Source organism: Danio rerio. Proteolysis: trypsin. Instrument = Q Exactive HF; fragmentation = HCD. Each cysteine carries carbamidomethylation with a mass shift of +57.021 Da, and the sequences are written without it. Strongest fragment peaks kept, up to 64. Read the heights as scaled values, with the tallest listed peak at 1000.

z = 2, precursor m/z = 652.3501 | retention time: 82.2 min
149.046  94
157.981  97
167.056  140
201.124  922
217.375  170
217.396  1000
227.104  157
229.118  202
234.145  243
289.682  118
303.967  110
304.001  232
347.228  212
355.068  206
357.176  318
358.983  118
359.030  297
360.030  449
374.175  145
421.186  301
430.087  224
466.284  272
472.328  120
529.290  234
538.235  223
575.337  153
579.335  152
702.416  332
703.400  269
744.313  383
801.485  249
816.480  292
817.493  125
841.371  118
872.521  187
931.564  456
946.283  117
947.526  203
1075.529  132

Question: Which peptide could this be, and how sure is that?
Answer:
- DIQMLQEVISK | 0.99

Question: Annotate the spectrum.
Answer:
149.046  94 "?"
157.981  97 "?"
167.056  140 "?"
201.124  922 "a2"
217.375  170 "?"
217.396  1000 "?"
227.104  157 "?"
229.118  202 "b2"
234.145  243 "y2"
289.682  118 "?"
303.967  110 "?"
304.001  232 "?"
347.228  212 "y3"
355.068  206 "?"
357.176  318 "b3"
358.983  118 "?"
359.030  297 "?"
360.030  449 "?"
374.175  145 "?"
421.186  301 "?"
430.087  224 "?"
466.284  272 "?"
472.328  120 "?"
529.290  234 "y9-H2O++"
538.235  223 "?"
575.337  153 "y5"
579.335  152 "?"
702.416  332 "?"
703.400  269 "y6"
744.313  383 "?"
801.485  249 "?"
816.480  292 "y7"
817.493  125 "?"
841.371  118 "b7-NH3"
872.521  187 "?"
931.564  456 "?"
946.283  117 "?"
947.526  203 "y8"
1075.529  132 "?"

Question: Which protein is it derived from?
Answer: Hsp90 co-chaperone Cdc37 (cdc37, Q7ZV56), residues 313 to 323.

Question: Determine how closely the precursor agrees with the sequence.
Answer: The m/z calculates to 652.3499, so the error is +0.2 ppm.

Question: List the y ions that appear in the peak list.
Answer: y2, y3, y5, y6, y7 and y8.